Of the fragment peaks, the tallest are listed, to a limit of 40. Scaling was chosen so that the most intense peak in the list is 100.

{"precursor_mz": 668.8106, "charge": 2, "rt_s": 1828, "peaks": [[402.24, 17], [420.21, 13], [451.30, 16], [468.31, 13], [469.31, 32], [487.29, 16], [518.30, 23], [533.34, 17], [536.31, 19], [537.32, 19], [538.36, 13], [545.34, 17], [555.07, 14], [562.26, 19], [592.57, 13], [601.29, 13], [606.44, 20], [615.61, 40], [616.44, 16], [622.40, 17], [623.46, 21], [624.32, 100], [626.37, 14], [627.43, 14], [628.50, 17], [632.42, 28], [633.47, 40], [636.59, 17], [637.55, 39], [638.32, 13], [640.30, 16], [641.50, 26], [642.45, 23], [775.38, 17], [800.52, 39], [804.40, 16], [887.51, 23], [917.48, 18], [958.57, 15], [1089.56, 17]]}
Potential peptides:
* FQNATNQLDNTA | moderate
Ion assignments:
402.24  y4-H2O
420.21  y4
533.34  y5
545.34  b5-NH3
562.26  b5
775.38  y7
804.40  b7
917.48  b8

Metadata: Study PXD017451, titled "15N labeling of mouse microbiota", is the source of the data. Conditions of this sample: organism: Mus musculus gut microbiota; material: stool; treatment: 15N-labelled diet; mixture: labelled sample plus unlabelled day 0 reference. The digesting enzyme was trypsin. MS instrument: LTQ Orbitrap Elite | fragmentation: CID. Expect fragment mass errors of up to 0.5 m/z.